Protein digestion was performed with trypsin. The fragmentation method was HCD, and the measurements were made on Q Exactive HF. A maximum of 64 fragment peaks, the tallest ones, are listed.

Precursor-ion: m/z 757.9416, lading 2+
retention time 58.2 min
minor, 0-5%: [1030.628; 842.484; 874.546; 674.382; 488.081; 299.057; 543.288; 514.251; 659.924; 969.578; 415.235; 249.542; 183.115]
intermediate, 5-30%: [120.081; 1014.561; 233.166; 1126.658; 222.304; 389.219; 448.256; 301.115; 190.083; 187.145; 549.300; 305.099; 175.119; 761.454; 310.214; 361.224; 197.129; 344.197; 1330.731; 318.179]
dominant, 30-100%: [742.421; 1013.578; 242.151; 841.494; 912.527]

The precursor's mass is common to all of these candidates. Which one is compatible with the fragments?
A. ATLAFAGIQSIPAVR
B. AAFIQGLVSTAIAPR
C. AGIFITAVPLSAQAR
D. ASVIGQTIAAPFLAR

AGIFITAVPLSAQAR, option C. Matches among the b and y ions: 1 for A, 1 for B, 9 for C and 3 for D.

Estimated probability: 99%
Ion assignments: F immonium 120.081, y1+ 175.119, internal VP 197.129, b3+ 242.151, internal VPL 310.214, internal GIF 318.179, a4+ 361.224, b4+ 389.219, y9-NH3++ 448.256, b7+ 674.382, y7+ 742.421, y8+ 841.494, y9+ 912.527, y10+ 1013.578, y11+ 1126.658